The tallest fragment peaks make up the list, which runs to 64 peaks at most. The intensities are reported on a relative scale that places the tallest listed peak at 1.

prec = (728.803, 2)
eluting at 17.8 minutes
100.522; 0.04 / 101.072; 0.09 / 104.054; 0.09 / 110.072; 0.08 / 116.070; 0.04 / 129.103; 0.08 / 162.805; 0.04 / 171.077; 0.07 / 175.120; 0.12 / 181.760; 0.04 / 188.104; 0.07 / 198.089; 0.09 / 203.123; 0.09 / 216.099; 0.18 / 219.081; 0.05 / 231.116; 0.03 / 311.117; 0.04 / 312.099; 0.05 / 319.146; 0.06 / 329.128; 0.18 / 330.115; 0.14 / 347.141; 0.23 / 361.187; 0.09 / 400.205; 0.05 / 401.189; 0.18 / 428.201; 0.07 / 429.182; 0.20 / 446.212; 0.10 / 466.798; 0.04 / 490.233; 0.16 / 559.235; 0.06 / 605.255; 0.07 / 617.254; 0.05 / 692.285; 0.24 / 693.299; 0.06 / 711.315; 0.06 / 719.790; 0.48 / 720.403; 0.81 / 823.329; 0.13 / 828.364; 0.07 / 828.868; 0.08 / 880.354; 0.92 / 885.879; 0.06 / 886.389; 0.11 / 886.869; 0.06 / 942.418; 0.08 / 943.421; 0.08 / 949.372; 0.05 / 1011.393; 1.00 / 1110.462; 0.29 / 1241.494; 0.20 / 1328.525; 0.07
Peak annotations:
| m/z | ion |
|---|---|
| 101.072 | a1 |
| 104.054 | imm(M) |
| 175.120 | y1 |
| 188.104 | a2 |
| 198.089 | b2-H2O |
| 203.123 | int(MV-CO) |
| 216.099 | b2 |
| 219.081 | int(SM) |
| 231.116 | int(MV) |
| 319.146 | a3 |
| 329.128 | b3-H2O |
| 330.115 | b3-NH3 |
| 347.141 | b3 |
| 361.187 | y3 |
| 428.201 | b4-H2O |
| 429.182 | b4-NH3 |
| 446.212 | b4 |
| 490.233 | y4 |
| 559.235 | b5-H2O |
| 605.255 | y5 |
| 617.254 | b6-NH3 |
| 692.285 | y6 |
| 719.790 | parent-H2O++ |
| 823.329 | y7 |
| 880.354 | y8 |
| 949.372 | b9-H2O |
| 1011.393 | y9 |
| 1110.462 | y10 |
| 1241.494 | y11 |
| 1328.525 | y12 |
Peptide matches:
- QSMVMGMSDEGER	99%
Modifications: none
Theoretical neutral mass: 1455.5792 Da
Backbone bonds with an ion: 11 of 12
From protein: Major facilitator super MFS 1 (DEACI_2401, A0A8S0VX97)
Residues: 354-366
Species: Acididesulfobacillus acetoxydans
Residues whose order the peaks leave open: G11-E12

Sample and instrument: The biological material was derived from Acididesulfobacillus acetoxydans. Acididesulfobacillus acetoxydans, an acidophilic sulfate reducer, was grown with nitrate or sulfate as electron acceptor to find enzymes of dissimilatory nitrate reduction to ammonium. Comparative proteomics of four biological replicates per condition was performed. Sample conditions: strain: DSM 29876; material: cells; medium: anoxic basal medium with glycerol and yeast extract; time: mid-exponential phase; treatment: nitrate as electron acceptor (20 mM nitrate). Digestion of the proteins employed trypsin. How were the spectra acquired? On Orbitrap Exploris 480, using HCD.